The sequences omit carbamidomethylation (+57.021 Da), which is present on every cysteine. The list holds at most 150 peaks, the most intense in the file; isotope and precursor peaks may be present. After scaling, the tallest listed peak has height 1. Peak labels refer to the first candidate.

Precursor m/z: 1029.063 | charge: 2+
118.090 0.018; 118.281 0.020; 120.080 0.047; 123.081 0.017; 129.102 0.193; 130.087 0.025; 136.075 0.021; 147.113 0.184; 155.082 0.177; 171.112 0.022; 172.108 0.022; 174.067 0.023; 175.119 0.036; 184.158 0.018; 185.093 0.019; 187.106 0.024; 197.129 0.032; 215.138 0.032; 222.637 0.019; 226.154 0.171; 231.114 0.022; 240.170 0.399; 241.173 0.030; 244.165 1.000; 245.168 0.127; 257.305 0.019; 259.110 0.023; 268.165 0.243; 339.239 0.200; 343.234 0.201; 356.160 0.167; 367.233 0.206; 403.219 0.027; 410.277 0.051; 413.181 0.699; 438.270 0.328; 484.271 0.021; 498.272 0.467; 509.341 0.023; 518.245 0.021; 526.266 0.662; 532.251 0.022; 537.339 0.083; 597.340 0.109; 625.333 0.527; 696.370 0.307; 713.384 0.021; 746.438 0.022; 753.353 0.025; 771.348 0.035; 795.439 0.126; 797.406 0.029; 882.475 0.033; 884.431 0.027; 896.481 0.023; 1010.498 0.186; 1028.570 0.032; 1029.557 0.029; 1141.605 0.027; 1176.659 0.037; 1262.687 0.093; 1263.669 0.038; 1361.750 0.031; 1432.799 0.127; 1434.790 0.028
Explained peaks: y2 at 244.17; b4 at 413.18; b5 at 526.27; b6 at 625.33; a5 at 498.27; PGLVA internal at 438.27; b7 at 696.37; PGL internal at 268.17; PGLV internal at 367.23; y3 at 343.23; y1-H2O at 129.10; y1 at 147.11; PG internal at 155.08; y2-H2O at 226.15; b3 at 356.16; y14 at 1432.80; y2 iso1 at 245.17; b8 at 795.44; a6 at 597.34; y12 at 1262.69; PGLVAV internal at 537.34; imm(F) at 120.08; b9 at 882.48; TL internal at 215.14; VP internal at 197.13; y13 at 1361.75; STTL internal at 403.22; y1-NH3 at 130.09; VS internal at 187.11; b2 at 259.11; GL internal at 171.11; a2 at 231.11
Peptide: [Gln->pyro-Glu]-QFPGLVAVSSTLESTTLVPK [very strong, 99%]
Chemical formula: C94H153N21O30 | Calculated mass: 2056.1092 Da | Intensity explained: 81% | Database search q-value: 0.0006 | Observed mass: 2056.111 Da

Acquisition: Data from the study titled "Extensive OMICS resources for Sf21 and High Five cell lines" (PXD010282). Species in the dataset: Spodoptera frugiperda and Trichoplusia ni. Conditions of this sample: strain: Sf21; material: cells; extract: tryptic peptides, high pH reversed-phase prefractionated; method: MaxQuant Andromeda peak list, HCD FTMS. Digest: trypsin. Fragment m/z values are singly charged equivalents where a charge could be assigned, and as recorded otherwise.